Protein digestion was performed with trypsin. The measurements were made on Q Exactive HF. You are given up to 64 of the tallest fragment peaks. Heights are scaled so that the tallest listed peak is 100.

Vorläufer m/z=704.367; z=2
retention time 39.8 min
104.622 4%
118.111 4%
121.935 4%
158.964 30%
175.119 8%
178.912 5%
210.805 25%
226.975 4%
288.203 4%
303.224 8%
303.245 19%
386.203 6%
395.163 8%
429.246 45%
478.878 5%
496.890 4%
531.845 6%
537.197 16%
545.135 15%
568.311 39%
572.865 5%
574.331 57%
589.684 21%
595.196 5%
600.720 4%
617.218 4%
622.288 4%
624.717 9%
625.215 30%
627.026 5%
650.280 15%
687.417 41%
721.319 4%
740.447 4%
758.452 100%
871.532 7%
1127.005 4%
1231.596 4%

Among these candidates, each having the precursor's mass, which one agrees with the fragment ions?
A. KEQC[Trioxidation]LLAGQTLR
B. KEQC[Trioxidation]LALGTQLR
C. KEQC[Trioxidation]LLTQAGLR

Which one? B, KEQC[Trioxidation]LALGTQLR.

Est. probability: 90%
Fragment ions: y(1)+ +R at 175.119, y(2)+ +L at 288.203, y(5)+ +GTQ at 574.331, y(6)+ +L at 687.417, y(7)+ +A at 758.452, y(8)+ +L at 871.532, b(3)+ +KEQ at 386.203, b(4)+ +C[Trioxidation] at 537.197, b(5)+ +L at 650.280, b(6)+ +A at 721.319, y(7)-H2O+ at 740.447, a(5)+ at 622.288